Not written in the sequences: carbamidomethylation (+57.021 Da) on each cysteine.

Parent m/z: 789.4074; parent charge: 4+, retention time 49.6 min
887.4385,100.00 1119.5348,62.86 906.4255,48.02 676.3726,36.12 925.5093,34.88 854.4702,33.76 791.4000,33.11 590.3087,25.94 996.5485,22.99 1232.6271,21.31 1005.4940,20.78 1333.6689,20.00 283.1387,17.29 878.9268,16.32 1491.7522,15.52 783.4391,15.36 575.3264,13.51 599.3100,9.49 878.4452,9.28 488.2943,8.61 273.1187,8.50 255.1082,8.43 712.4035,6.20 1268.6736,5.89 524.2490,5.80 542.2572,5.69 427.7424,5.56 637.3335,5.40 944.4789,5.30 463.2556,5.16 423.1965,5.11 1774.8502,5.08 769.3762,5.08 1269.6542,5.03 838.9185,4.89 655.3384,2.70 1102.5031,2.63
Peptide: KALAAQEAAAANSAIPGQGTTINVDDTSGGAKR (prob. 99%)
Mods: none; Molecular formula: C130H220N42O49; Theoretical neutral mass: 3153.6014 Da; Precursor mass error: -0.3 ppm; Intensity explained: 94%; Organism: Arabidopsis thaliana
Peak identities:
887.4385,100.00 [y18++] 1119.5348,62.86 [y11] 906.4255,48.02 [y9] 676.3726,36.12 [y7] 925.5093,34.88 [b10] 854.4702,33.76 [b9] 791.4000,33.11 [y8] 590.3087,25.94 [b13-H2O++] 996.5485,22.99 [b11] 1232.6271,21.31 [y12] 1005.4940,20.78 [y10] 1333.6689,20.00 [y13] 283.1387,17.29 [int PGQ] 878.9268,16.32 [y18-NH3++] 1491.7522,15.52 [y15] 783.4391,15.36 [b8] 575.3264,13.51 [y6] 599.3100,9.49 [b13++] 878.4452,9.28 [y18-H2O++] 488.2943,8.61 [y5] 273.1187,8.50 [int ANS] 255.1082,8.43 [int ANS-H2O] 712.4035,6.20 [b7] 1268.6736,5.89 [b14] 524.2490,5.80 [?] 542.2572,5.69 [int PGQGTT] 427.7424,5.56 [b9++] 637.3335,5.40 [?] 944.4789,5.30 [?] 463.2556,5.16 [b10++] 423.1965,5.11 [?] 1774.8502,5.08 [?] 769.3762,5.08 [?] 1269.6542,5.03 [?] 838.9185,4.89 [y17++] 655.3384,2.70 [?] 1102.5031,2.63 [y11-NH3]

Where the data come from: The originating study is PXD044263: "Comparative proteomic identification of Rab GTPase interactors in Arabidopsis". Organism of origin: Arabidopsis thaliana. Sample conditions: strain: Col-0; material: roots; treatment: naphthyl acetic acid; dose: 5 µM; time: 3 days after treatment (17 days growth); medium: 0.3x Murashige and Skoog, 1% sucrose, liquid; extract: anti-GFP co-immunoprecipitation of crosslinked microsomes. Proteins were digested with trypsin. Measurements were performed with Q Exactive as the instrument.